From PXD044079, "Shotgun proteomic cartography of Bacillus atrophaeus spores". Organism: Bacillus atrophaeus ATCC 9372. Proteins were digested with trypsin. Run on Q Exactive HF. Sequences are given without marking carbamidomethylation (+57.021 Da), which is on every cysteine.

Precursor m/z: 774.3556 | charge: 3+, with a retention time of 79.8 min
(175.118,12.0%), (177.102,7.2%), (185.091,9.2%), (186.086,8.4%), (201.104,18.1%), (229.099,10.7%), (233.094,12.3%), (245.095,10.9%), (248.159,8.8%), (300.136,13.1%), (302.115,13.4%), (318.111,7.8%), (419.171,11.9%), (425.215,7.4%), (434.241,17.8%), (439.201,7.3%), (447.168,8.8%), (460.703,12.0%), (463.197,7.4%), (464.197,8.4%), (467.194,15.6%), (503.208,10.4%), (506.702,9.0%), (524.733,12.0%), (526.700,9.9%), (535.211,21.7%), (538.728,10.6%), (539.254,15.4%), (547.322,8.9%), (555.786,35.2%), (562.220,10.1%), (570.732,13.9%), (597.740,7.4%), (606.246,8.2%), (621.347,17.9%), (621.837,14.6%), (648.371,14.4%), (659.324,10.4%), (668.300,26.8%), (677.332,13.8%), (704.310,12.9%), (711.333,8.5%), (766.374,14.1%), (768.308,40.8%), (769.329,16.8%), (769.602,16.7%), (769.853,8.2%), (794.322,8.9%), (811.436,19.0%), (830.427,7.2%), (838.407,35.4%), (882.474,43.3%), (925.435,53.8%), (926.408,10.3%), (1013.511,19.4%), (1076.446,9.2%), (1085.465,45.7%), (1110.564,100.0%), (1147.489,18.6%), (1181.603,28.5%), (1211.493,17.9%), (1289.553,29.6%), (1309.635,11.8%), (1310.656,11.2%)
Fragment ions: b2 at 186.086; PM-CO internal at 201.104; PM internal at 229.099; M(+15.99)P internal at 245.095; y2 at 248.159; APM internal at 300.136; PGM(+15.99) internal at 302.115; y3 at 434.241; a5 at 439.201; PMAY internal at 463.197; b5 at 467.194; b10^2 at 506.702; b11-NH3^2 at 526.700; b11^2 at 535.211; y4 at 547.322; y9^2 at 555.786; b12-NH3^2 at 562.220; b12^2 at 570.732; b13-NH3^2 at 597.740; b13^2 at 606.246; y5 at 648.371; PMAYTL internal at 677.332; b8-CH4SO at 704.310; b8 at 768.308; y6 at 811.436; y7 at 882.474; y8 at 1013.511; y9 at 1110.564; b13-CH4SO at 1147.489; y10 at 1181.603; b13 at 1211.493
Rank 1: ANSGHPGM(+15.99)PM(+15.99)GAAPMAYTLWTK
Match confidence: confident
PTMs: oxidation on M8 and oxidation on M10
Precursor mass error: +0.5 ppm
Explained intensity: 54%
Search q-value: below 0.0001
Protein's organism: Bacillus atrophaeus